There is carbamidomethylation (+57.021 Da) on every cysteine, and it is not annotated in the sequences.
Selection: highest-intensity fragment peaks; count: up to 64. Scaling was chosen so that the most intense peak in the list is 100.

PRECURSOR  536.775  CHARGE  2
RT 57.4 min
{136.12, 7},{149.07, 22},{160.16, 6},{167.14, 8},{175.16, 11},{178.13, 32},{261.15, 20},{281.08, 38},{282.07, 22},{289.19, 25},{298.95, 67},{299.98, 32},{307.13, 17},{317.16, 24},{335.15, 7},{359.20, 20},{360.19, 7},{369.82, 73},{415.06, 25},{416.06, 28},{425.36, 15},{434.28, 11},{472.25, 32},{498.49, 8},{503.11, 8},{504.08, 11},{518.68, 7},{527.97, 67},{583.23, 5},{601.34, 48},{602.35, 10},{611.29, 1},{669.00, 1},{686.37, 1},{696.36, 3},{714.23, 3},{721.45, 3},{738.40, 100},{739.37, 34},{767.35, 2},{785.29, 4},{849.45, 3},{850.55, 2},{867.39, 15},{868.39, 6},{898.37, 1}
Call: (ac)-YEHELALR
Confidence: leaning
Annotation: 136.12 -> imm(Y); 175.16 -> y(1); 178.13 -> a(1); 307.13 -> a(2); 317.16 -> b(2)-H2O; 335.15 -> b(2); 359.20 -> y(3); 369.82 -> y(6)(2+); 425.36 -> y(7)-H2O(2+); 434.28 -> y(7)(2+); 472.25 -> y(4); 527.97 -> precursor-H2O(2+); 583.23 -> b(4)-H2O; 601.34 -> y(5); 602.35 -> y(5) iso1; 696.36 -> b(5)-H2O; 714.23 -> b(5); 721.45 -> y(6)-NH3; 738.40 -> y(6); 739.37 -> y(6) iso1; 767.35 -> b(6)-H2O; 785.29 -> b(6); 849.45 -> y(7)-H2O; 867.39 -> y(7); 868.39 -> y(7) iso1; 898.37 -> b(7)

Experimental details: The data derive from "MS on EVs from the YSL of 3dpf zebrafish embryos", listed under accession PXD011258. The sample is from Danio rerio. The sample: material: extracellular vesicles. Peptides were produced with trypsin as the protease. Run on LTQ Orbitrap, fragmented with HCD. The fragment scans are low resolution (about ±0.5 m/z).